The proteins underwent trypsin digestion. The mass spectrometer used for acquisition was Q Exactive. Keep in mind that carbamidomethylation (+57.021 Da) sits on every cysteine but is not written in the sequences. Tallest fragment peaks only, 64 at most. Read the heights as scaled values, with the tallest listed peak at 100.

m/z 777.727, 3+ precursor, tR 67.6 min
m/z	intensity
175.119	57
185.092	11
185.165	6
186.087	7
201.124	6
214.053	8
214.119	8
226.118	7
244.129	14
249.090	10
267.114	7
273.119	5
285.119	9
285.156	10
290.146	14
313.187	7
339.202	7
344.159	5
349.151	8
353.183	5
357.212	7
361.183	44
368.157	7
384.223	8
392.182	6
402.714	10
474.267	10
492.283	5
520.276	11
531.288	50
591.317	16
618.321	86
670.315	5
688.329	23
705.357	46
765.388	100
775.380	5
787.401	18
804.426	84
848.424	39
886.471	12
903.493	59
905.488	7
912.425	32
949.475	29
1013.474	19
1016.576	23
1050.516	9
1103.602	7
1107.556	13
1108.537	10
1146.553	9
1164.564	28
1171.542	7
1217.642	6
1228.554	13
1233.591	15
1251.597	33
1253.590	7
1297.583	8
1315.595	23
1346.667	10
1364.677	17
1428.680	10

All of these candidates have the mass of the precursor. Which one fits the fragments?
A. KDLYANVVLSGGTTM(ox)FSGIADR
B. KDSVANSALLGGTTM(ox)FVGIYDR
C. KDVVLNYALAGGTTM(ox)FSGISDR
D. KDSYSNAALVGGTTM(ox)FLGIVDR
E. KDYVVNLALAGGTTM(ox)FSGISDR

Which one? A, KDLYANVVLSGGTTM(ox)FSGIADR. Compare the matched b and y ions: 25 for A, 4 for B, 7 for C, 3 for D and 7 for E.

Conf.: 99%
Assignments: y1 (175.119), int AN (186.087), int LS (201.124), int NV (214.119), b2-H2O (226.118), b2 (244.129), int TM(ox) (249.090), y2-NH3 (273.119), int ANV (285.156), y2 (290.146), int NVV (313.187), b3-H2O (339.202), y3-NH3 (344.159), int YAN (349.151), b6++ (353.183), b3 (357.212), y3 (361.183), int ANVV (384.223), int DLY (392.182), b7++ (402.714), y4 (474.267), a4 (492.283), b4 (520.276), y5 (531.288), b5 (591.317), y6 (618.321), b6-NH3 (688.329), b6 (705.357), y7 (765.388), b15-NH3++ (775.380), b7-NH3 (787.401), b7 (804.426), b16-H2O++ (848.424), b8-NH3 (886.471), b8 (903.493), y8 (912.425), y9-CH4SO (949.475), y9 (1013.474), b9 (1016.576), y10-CH4SO (1050.516), b10 (1103.602), y12-CH4SO (1164.564), y11 (1171.542), b12 (1217.642), y12 (1228.554), y13-CH4SO (1251.597), y13-H2O (1297.583), y13 (1315.595), y14-CH4SO (1364.677), y14 (1428.680)